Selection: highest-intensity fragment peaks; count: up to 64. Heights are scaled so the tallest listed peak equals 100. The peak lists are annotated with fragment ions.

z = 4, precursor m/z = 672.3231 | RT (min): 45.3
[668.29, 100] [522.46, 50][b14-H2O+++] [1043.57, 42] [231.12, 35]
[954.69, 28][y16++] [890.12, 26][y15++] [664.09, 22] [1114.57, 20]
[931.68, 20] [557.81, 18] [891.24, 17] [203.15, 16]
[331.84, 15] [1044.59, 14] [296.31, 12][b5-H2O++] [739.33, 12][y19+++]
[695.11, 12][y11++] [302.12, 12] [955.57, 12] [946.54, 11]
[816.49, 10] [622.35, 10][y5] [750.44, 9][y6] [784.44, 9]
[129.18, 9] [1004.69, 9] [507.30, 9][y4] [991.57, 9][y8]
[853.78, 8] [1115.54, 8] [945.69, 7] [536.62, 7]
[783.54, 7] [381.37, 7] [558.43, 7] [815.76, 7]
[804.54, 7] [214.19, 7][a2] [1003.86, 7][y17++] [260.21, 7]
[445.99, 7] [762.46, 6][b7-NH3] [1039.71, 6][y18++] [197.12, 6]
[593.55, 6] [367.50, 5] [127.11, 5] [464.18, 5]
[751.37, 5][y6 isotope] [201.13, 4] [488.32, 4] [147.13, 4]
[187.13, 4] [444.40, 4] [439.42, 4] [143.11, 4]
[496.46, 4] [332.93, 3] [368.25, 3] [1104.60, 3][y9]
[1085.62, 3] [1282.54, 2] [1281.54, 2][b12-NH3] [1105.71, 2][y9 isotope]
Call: QLTEHAVEGDCDFHILKQDGQFR
Match probability: 99%
Mods: none | Formula: C116H176N34O38S | Calculated mass: 2685.2605 Da | Mass error: +1.0 ppm | Cleavages seen: 11 of 22 | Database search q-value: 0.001 | From protein: Alpha-2-HS-glycoprotein (Ahsg, P29699) | Taxon: Mus musculus

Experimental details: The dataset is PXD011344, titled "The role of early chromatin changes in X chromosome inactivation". Sample species: Mus musculus. For digestion, trypsin was used. The peptide ions were fragmented by HCD; the mass spectrometer was Orbitrap Fusion. Fragments were measured at unit resolution, so match them within 0.5 m/z.